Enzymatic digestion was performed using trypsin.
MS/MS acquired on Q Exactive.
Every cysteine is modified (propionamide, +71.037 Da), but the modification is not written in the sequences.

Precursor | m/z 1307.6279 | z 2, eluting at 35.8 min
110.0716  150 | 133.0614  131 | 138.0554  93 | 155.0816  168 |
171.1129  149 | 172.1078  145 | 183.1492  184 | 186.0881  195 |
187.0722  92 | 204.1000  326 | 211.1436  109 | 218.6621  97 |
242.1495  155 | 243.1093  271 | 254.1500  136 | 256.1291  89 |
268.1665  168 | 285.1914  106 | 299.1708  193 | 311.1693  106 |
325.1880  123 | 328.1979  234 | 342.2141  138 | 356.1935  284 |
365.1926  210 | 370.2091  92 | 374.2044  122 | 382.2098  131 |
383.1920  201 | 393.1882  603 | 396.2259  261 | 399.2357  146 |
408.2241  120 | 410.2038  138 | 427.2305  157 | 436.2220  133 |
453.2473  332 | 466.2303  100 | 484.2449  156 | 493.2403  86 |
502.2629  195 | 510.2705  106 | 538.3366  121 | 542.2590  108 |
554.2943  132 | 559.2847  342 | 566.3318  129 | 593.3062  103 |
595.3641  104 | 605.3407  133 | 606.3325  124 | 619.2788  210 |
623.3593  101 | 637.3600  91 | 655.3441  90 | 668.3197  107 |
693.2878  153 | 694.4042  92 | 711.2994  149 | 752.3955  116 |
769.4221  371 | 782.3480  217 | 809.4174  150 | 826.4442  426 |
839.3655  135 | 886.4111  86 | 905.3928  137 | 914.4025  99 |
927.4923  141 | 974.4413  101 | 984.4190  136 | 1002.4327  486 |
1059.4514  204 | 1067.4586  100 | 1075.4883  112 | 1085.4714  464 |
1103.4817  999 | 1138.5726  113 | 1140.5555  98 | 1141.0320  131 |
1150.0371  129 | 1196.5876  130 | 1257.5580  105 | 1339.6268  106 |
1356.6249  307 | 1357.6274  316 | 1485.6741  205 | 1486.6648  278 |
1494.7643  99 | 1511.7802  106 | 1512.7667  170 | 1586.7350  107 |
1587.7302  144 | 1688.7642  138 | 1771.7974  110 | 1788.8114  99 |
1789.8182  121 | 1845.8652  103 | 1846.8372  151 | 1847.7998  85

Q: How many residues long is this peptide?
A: It has 26 residues.

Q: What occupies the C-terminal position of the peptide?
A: N (asparagine).

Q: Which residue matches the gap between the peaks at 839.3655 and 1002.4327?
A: Peak-to-peak difference 163.0672; matches tyrosine (Y), residue mass 163.0633.

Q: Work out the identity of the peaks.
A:
133.0614 y1 +N
204.1000 y2 +A
374.2044 y4 +GI
502.2629 y5 +Q
559.2847 y6 +G
769.4221 y8 +PL
826.4442 y9 +G
927.4923 y10 +T
1511.7802 y16
256.1291 b3 +TPG
393.1882 b4 +H
619.2788 b6 +PE
782.3480 b7 +Y
839.3655 b8 +G
1002.4327 b9 +Y
1103.4817 b10 +T
1257.5580 b12 +PG
1356.6249 b13 +V
1485.6741 b14 +E
1788.8114 b17 +TTT
186.0881 y2-H2O
187.0722 y2-NH3
299.1708 y3-H2O
356.1935 y4-H2O
542.2590 y6-NH3
655.3441 y7-NH3
752.3955 y8-NH3
809.4174 y9-NH3
984.4190 b9-H2O
1085.4714 b10-H2O
1141.0320 b23-NH3++
171.1129 a2
365.1926 a4
974.4413 a9
1075.4883 a10
155.0816 int PG
183.1492 int PL-CO
211.1436 int PL
242.1495 int GIA
243.1093 int GQG
254.1500 int PGV
268.1665 int GPL
325.1880 int GPLG
370.2091 int QGIA
383.1920 int PGVE
396.2259 int PLGQ
453.2473 int PLGQG
484.2449 int PGVET
566.3318 int PLGQGI
711.2994 int PEYGYT
110.0716 H immonium
1357.6274 b13 13C
1486.6648 b14 13C
1789.8182 b17 13C

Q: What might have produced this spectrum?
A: TPGHPEYGYTPGVETTTGPLGQGIAN [secure, 99%]

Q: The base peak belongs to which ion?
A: For m/z 1103.4817, the assignment is b10: the first 10 residues (TPGHPEYGYT), charge 1+.

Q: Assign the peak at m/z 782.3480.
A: The annotation at m/z 782.3480 is b7, which stands for the first 7 residues (TPGHPEY), charge 1+.

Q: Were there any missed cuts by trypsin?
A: Zero missed sites.

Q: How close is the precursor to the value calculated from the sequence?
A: The expected m/z is 1307.6246, making the error +2.5 ppm.